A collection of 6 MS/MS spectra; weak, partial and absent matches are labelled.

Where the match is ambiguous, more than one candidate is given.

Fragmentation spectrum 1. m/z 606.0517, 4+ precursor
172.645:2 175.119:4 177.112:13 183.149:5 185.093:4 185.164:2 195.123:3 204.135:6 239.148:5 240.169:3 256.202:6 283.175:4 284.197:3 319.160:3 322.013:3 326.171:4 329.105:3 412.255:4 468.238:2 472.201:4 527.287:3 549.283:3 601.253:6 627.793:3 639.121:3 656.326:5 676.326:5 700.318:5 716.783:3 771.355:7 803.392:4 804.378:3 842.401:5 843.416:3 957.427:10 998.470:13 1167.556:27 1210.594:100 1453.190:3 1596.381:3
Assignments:
175.119,y1 +R
601.253,y4 +EC[Carbamidomethyl]H
700.318,y5 +V
771.355,y6 +A
842.401,y7 +A
957.427,y8 +D
1167.556,y10 +PL
627.793,y11(2+) +S
676.326,y12(2+) +P
284.197,b2 +[Carbamidomethyl]-LL
412.255,b3 +Q
527.287,b4 +D
656.326,b5 +E
803.392,b6 +F
256.202,a2
326.171,PLD internal
Possible identities:
- [Carbamidomethyl]-LLQDEFPGIPSPLDAAVEC[Carbamidomethyl]HR (leaning, 75%)

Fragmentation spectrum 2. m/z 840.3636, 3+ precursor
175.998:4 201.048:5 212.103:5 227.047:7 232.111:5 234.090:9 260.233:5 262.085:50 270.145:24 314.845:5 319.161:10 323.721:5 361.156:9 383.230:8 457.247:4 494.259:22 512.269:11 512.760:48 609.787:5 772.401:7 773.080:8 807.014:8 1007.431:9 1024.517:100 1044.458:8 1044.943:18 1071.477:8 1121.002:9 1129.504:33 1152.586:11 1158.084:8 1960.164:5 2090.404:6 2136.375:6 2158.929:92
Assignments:
319.161,y3 +GDK
1044.458,y18(2+)
2158.929,y19 +A
1129.504,y20(2+) +V
262.085,b2 +TC[Carbamidomethyl]
361.156,b3 +V
457.247,y8-NH3(2+)
234.090,a2
Possible identities:
- TC[Carbamidomethyl]VADESAENC[Carbamidomethyl]DKSLHTLFGDK plus a sodium ion in place of a proton (+21.982 Da), site not determined (tentative, 40%)

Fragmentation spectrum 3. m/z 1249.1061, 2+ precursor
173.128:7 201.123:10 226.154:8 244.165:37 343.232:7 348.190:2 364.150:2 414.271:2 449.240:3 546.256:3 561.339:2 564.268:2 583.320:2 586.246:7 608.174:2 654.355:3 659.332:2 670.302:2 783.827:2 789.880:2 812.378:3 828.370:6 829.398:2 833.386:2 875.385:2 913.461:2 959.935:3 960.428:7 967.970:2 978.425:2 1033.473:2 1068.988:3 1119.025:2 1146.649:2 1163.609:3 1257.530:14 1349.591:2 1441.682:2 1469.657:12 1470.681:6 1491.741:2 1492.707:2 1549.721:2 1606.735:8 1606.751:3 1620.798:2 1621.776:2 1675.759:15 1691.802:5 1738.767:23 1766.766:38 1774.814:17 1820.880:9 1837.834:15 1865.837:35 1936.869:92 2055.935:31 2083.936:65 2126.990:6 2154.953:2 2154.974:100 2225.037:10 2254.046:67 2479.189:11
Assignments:
244.165,y2 +PK
343.232,y3 +V
414.271,y4 +A
561.339,y5 +F
1491.741,y13
1620.798,y14 +E
1691.802,y15 +A
1820.880,y16 +E
201.123,b2 +SL
348.190,b3 +F
449.240,b4 +T
564.268,b5 +D
1257.530,b11
1606.735,b14 +VLH
1766.766,b15 +C[Carbamidomethyl]
1865.837,b16 +V
1936.869,b17 +A
2083.936,b18 +F
2154.974,b19 +A
2254.046,b20 +V
226.154,y2-H2O
546.256,b5-H2O
659.332,b6-H2O
875.385,b15-NH3(2+)
959.935,b17-H2O(2+)
960.428,b17-NH3(2+)
1033.473,b18-H2O(2+)
1068.988,b19-H2O(2+)
1119.025,b20-NH3(2+)
173.128,a2
1738.767,a15
1837.834,a16
2055.935,a18
2126.990,a19
364.150,FTD internal
Possible identities:
- SLFTDLEAENDVLHC[Carbamidomethyl]VAFAVPK + a sodium ion in place of a proton (+21.982 Da) (site open) (fairly confident, 90%)

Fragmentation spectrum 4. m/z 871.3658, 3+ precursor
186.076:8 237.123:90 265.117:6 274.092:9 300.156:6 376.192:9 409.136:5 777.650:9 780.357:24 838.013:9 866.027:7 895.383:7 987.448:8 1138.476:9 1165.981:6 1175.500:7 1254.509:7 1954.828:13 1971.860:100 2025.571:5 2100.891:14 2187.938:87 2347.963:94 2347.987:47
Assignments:
376.192,y3 +SNR
780.357,y6 +FQE
895.383,y7 +D
1138.476,y9 +NE
1971.860,y16
2100.891,y17 +E
2187.938,y18 +S
2347.963,y19 +C[Carbamidomethyl]
265.117,b2 +TY
1954.828,y16-NH3
1165.981,y19-NH3(2+)
237.123,a2
Possible identities:
- TYC[Carbamidomethyl]SEPEKVDKDNEDFQESNR and a sodium ion in place of a proton (+21.982 Da), position not fixed by the fragments (tentative, 40%)

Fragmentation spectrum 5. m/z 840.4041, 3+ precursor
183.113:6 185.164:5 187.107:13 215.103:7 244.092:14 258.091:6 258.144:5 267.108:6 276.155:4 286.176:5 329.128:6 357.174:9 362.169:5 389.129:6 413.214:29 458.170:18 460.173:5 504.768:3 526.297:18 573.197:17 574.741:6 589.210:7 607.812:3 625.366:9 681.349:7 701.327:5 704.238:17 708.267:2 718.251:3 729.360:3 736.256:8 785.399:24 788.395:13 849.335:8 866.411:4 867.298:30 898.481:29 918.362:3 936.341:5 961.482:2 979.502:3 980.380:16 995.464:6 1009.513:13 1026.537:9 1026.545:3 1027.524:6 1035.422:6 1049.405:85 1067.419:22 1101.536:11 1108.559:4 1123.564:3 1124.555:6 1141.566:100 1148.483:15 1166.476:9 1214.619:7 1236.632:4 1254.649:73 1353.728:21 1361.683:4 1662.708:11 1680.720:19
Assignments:
276.155,y2 +EK
413.214,y3 +H
526.297,y4 +L
625.366,y5 +V
785.399,y6 +C[Carbamidomethyl]
898.481,y7 +L
1026.537,y8 +Q
1141.566,y9 +N[Deamidated]
1254.649,y10 +L
1353.728,y11 +V
389.129,b3 +MPC[Carbamidomethyl]
460.173,b4 +A
589.210,b5 +E
704.238,b6 +D
867.298,b7 +Y
980.380,b8 +L
1067.419,b9 +S
1166.476,b10 +V
258.144,y2-H2O
1009.513,y8-NH3
504.768,y8-H2O(2+)
1123.564,y9-H2O
1236.632,y10-H2O
1049.405,b9-H2O
1148.483,b10-H2O
187.107,SV internal
244.092,N[Deamidated]Q internal
258.091,PC[Carbamidomethyl] internal
267.108,HE internal
286.176,SVV internal
329.128,PC[Carbamidomethyl]A internal
357.174,LN[Deamidated]Q internal
458.170,PC[Carbamidomethyl]AE internal
573.197,PC[Carbamidomethyl]AED internal
736.256,PC[Carbamidomethyl]AEDY internal
Possible identities:
- MPC[Carbamidomethyl]AEDYLSVVLN[Deamidated]QLC[Carbamidomethyl]VLHEK (fairly confident, 85%)
- MPC[Carbamidomethyl]AEDYLSVVLNQ[Deamidated]LC[Carbamidomethyl]VLHEK (doubtful, 10%)
Modified residues: carbamidomethylation on C3, deamidation on N13 and carbamidomethylation on C16
Calculated monoisotopic mass: 2518.1906 Da

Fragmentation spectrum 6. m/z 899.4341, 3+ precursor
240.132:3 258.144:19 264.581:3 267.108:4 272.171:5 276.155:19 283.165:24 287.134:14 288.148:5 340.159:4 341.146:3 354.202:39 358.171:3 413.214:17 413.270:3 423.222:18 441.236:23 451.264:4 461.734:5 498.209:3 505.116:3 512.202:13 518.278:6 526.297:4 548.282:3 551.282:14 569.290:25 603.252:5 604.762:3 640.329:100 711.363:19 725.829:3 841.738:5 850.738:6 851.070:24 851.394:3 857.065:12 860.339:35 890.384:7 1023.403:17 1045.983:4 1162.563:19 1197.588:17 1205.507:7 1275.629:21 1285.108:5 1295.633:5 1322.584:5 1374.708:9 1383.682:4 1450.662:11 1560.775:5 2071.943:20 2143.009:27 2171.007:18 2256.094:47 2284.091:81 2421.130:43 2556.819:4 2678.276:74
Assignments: none made
Possible identities: unassigned

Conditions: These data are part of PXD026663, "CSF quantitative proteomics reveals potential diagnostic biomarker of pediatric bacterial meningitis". In terms of species, the sample is from Homo sapiens. Enzyme used for proteolysis: trypsin. Measurements were performed with Q Exactive as the instrument. Fragments with a clear isotope pattern were recalculated as singly charged ions.